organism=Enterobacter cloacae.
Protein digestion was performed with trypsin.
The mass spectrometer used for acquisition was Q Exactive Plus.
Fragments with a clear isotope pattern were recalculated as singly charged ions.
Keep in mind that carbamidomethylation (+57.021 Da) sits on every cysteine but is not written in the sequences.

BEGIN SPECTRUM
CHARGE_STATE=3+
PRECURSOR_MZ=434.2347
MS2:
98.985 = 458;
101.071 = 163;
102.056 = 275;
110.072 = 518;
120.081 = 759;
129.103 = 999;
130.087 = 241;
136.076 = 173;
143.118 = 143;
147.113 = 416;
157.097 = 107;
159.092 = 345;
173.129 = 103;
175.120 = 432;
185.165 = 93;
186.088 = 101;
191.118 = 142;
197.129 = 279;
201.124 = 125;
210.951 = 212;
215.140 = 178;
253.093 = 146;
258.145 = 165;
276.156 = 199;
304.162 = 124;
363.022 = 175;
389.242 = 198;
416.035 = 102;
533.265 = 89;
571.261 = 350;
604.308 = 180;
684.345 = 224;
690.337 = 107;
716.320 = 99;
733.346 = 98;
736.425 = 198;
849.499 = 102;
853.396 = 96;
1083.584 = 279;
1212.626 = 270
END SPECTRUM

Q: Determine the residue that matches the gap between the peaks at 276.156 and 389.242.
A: The observed gap, 113.086, agrees with the residue mass of leucine or isoleucine (L/I), 113.084.

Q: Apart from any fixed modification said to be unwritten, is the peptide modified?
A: No modifications to list.

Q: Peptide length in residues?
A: The peptide is 11 residues long.

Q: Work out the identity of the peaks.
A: 147.113 is y1 +K | 276.156 is y2 +E | 389.242 is y3 +L | 736.425 is y6 +FTV | 129.103 is y1-H2O | 130.087 is y1-NH3 | 258.145 is y2-H2O | 1083.584 is y9-H2O | 1212.626 is y10-NH3 | 101.071 is immonium Q | 102.056 is immonium E | 110.072 is immonium H | 120.081 is immonium F

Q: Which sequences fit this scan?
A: AQDHLFTVLEK
Match probability: 0.99